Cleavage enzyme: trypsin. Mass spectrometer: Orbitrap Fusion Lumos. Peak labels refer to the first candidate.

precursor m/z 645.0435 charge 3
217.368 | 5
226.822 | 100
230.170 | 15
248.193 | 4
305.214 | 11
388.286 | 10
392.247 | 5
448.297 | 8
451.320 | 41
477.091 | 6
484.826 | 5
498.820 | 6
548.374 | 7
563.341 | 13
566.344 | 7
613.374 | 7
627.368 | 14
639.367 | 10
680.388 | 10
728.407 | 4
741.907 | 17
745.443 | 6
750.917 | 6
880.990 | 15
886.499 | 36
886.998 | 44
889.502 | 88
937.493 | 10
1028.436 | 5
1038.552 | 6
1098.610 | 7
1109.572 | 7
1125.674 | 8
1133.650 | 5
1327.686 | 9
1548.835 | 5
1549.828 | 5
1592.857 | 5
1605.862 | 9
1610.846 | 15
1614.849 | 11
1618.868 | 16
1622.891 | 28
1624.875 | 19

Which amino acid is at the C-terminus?
Lysine, i.e. K.

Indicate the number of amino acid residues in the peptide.
The peptide has 9 residues.

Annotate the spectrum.
whole tag 305.214
b1 392.247
b3²⁺ 448.297
y1 451.320
b4²⁺ 498.820
b5²⁺ 563.341
y2 566.344
b6²⁺ 627.368
prec-NH3³⁺ 639.367
y3 680.388
b8²⁺ 741.907
y5 937.493
y6 1038.552
y7 1109.572
b5 1125.674

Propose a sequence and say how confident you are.
(tmtpro)-SK(tmtpro)ATEQNDK(tmtpro) (confidence 0.99)